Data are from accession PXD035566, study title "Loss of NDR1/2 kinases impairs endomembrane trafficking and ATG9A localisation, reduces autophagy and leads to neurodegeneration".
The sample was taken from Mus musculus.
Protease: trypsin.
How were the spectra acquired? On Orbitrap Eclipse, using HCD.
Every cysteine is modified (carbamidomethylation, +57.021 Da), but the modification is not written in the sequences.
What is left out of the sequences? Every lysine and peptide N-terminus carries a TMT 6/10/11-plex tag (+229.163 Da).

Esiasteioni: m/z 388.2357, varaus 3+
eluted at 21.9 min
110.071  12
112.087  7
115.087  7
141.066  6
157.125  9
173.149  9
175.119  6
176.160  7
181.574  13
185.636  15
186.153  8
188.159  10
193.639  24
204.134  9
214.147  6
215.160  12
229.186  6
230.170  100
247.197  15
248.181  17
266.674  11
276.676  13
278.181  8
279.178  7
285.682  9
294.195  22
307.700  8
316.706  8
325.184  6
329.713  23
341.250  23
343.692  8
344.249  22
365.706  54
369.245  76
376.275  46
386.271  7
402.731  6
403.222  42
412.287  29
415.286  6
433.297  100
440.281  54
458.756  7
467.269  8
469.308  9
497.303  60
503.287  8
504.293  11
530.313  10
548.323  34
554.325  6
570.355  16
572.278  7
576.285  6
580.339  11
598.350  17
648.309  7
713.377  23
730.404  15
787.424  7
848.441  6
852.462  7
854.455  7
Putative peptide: RAGTDGK (confident)
Molecular formula: C43[13C]8H89N13[15N]2O15 | Calculated monoisotopic mass: 1161.6872 Da | Cleavages seen: 4 of 6 | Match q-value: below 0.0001 | From protein: ATP-dependent RNA helicase DHX15 (Dhx15, O35286) | Position in protein: 19-25 | Species: Mus musculus | Observed mass: 1161.685 Da | Residues the ladder does not order: A2-T4
Interpreted peaks:
376.275: y1+
433.297: y2+
548.323: y3+
386.271: b1+
193.639: b1++
730.404: b5+
365.706: b5++
787.424: b6+
415.286: y2-H2O+
530.313: y3-H2O+
440.281: b2-NH3+
497.303: b3-NH3+
598.350: b4-NH3+
713.377: b5-NH3+
112.087: imm(R-NH3)
230.170: intact tag